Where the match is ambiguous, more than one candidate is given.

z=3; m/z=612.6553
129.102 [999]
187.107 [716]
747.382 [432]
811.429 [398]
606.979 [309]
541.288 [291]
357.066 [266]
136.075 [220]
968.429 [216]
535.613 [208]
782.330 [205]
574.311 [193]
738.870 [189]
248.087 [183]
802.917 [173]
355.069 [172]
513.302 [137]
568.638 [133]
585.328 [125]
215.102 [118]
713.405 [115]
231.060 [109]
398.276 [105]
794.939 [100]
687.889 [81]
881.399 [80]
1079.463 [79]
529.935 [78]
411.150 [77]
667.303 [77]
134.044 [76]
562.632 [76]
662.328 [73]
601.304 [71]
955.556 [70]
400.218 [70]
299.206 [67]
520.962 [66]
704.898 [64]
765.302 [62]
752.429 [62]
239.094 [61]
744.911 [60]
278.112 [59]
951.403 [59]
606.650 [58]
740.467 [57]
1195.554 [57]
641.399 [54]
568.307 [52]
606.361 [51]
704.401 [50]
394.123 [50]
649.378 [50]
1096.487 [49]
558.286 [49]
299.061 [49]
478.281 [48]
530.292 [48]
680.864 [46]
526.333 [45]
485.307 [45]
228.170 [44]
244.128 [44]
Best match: DVKGIKVQSVDKQYND [very high, 99%]
Elemental formula: C79H130N22O28
Calculated mass: 1834.9425 Da
Intensity explained: 69%
Bonds covered: 15 of 15
Source protein: Laminin subunit alpha-4 (LAMA4, Q16363)
Residues: 1294-1309
Protein's organism: Homo sapiens
Order not shown by the fragments: none
Matched peaks:
134.044,y1
136.075,immonium Y
187.107,a2
215.102,b2
228.170,internal VK
231.060,y2-NH3
244.128,internal DK
248.087,y2
278.112,internal YN
299.206,internal KGI
394.123,y3-NH3
398.276,internal VKGI
400.218,b4
411.150,y3
478.281,b9^2
485.307,a5
513.302,b5
541.288,y14^3
574.311,y15^3
585.328,b11^2
606.650,p-H2O^3
606.979,p-NH3^3
641.399,b6
649.378,b12^2
662.328,y11^2
667.303,y5
704.401,b13-H2O^2
704.898,b13-NH3^2
713.405,b13^2
738.870,y13-NH3^2
740.467,b7
747.382,y13^2
765.302,y6-NH3
782.330,y6
794.939,b14^2
802.917,y14-NH3^2
811.429,y14^2
881.399,y7
951.403,y8-NH3
955.556,b9
968.429,y8
1079.463,y9-NH3
1096.487,y9
1195.554,y10

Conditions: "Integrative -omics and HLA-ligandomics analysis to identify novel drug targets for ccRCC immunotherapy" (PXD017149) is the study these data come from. Organism of origin: Homo sapiens. HLA ligandomics of clear cell renal cell carcinoma tumors, paired non-tumor kidney tissue and benign tissues was used to find tumor-exclusive HLA-presented peptides. These were intersected with ccRCC-enriched pathway genes from transcriptomics to propose immunotherapy targets. Sample details: material: tumor tissue; clinical group: clear cell renal cell carcinoma; extract: HLA class II peptides (Tü39 and L243 immunoprecipitation). The experiment did not involve protease digestion of the sample. MS/MS on LTQ Orbitrap, fragmentation by HCD.